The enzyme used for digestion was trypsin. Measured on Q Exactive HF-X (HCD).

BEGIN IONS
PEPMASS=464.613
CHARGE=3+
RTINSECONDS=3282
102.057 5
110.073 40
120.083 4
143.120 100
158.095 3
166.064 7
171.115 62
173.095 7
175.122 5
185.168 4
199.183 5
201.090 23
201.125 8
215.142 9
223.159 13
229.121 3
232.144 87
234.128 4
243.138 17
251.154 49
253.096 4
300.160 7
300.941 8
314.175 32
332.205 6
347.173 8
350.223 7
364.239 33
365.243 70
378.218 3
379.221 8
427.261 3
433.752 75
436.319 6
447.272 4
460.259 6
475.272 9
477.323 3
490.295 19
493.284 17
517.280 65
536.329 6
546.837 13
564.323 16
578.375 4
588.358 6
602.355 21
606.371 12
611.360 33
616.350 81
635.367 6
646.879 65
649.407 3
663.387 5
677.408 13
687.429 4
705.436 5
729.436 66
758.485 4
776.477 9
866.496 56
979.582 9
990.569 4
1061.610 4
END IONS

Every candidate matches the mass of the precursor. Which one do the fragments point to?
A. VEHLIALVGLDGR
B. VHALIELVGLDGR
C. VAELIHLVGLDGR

(C)
b and y ions with a match: 11 for A, 10 for B and 18 for C.

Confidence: 99%
Peak assignments: 102.057: immonium E, 110.073: immonium H, 143.120: a2, 158.095: y1-NH3, 171.115: b2, 173.095: internal AE-CO, 175.122: y1, 201.090: internal AE, 201.125: internal LD-CO, 215.142: internal EL-CO, 223.159: internal IH-CO, 229.121: internal LD, 232.144: y2, 243.138: internal EL, 251.154: internal IH, 300.160: b3, 314.175: internal AEL, 347.173: y3, 350.223: internal HLV, 364.239: internal LIH, 427.261: internal AELI, 433.752: y8++, 460.259: y4, 477.323: internal LIHL, 490.295: y9++, 493.284: internal ELIH, 517.280: y5, 546.837: y10++, 602.355: y11-H2O++, 611.360: y11++, 616.350: y6, 646.879: y12++, 663.387: b6, 729.436: y7, 776.477: b7, 866.496: y8, 979.582: y9